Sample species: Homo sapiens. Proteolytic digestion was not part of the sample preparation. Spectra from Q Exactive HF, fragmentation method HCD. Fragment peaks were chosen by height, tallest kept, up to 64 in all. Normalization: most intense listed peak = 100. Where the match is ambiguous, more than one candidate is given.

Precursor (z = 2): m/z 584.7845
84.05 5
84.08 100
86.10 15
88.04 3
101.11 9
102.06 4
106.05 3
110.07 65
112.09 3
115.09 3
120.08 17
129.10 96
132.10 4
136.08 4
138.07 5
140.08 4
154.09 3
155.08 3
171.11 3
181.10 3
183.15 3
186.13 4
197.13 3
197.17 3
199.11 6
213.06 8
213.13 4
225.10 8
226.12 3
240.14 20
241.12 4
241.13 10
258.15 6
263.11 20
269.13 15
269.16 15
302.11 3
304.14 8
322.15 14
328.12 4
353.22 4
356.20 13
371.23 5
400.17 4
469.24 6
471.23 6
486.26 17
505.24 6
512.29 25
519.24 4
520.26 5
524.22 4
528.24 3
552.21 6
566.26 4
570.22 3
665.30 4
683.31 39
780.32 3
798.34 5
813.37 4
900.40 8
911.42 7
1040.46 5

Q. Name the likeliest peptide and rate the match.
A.
1) KELDPDDSHL (prob. 99%)

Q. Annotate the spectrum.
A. 84.05 -> imm. E-H2O, 84.08 -> imm. K-NH3, 86.10 -> imm. L/I, 88.04 -> imm. D, 101.11 -> a1, 102.06 -> imm. E, 110.07 -> imm. H, 132.10 -> y1, 240.14 -> b2-H2O, 241.12 -> b2-NH3, 258.15 -> b2, 269.16 -> y2, 328.12 -> internal DPD, 353.22 -> b3-H2O, 356.20 -> y3, 371.23 -> b3, 471.23 -> y4, 486.26 -> b4, 519.24 -> b9²⁺, 552.21 -> internal PDDSH, 665.30 -> y6-H2O, 683.31 -> y6, 780.32 -> y7-H2O, 798.34 -> y7, 813.37 -> b7, 900.40 -> b8, 911.42 -> y8, 1040.46 -> y9

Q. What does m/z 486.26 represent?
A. The signal at m/z 486.26 corresponds to b4, namely the first 4 residues (KELD), charge 1+.

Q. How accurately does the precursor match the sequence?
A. Error in ppm: +11.7 (calculated m/z 584.7777).

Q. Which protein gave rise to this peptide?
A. Bromodomain-containing protein 9 (BRD9, Q9H8M2), residues 513 to 522.